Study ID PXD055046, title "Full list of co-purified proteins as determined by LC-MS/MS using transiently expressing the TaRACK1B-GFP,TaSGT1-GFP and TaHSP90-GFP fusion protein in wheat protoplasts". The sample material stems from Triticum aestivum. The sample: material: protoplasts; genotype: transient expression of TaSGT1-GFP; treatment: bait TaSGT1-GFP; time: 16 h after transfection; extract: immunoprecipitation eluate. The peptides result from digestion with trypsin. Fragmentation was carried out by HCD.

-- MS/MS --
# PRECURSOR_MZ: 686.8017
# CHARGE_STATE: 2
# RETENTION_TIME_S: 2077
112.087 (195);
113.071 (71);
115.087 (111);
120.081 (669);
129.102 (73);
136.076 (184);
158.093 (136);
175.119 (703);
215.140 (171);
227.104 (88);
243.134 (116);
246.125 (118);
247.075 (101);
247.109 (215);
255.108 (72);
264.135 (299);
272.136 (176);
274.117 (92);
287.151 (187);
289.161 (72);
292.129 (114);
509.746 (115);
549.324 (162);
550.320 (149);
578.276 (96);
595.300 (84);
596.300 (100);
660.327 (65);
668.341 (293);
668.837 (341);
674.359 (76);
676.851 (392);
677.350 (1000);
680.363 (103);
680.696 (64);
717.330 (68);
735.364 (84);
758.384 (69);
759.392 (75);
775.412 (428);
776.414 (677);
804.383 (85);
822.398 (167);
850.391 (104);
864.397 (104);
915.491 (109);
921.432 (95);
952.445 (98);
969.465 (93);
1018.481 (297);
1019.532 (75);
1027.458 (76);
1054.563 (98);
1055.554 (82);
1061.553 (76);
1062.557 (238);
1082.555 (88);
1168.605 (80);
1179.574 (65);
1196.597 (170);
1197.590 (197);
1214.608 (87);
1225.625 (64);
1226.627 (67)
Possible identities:
* MDVYFNEAGGNR, 0.99
PTMs: none
Calculated mass: 1371.5877 Da
Error: +0.8 ppm
Matched intensity: 23%
Backbone bonds with an ion: 6 of 11
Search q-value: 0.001
Measured neutral mass: 1371.589 Da
Matched peaks: y1 = 175.119; imm(F) = 120.081; imm(R-NH3) = 112.087; imm(Y) = 136.076; y2-NH3 = 272.136; y1-NH3 = 158.093; y8 = 864.397; b2 = 247.075; y9 = 1027.458; y2 = 289.161; y7 = 717.330
Probable co-eluting peptide: EILPADSVDSATR, 2+, precursor 687.35. Ions: b2 = 243.134; y7 = 735.364; y8 = 850.391; y9 = 921.432; y10 = 1018.481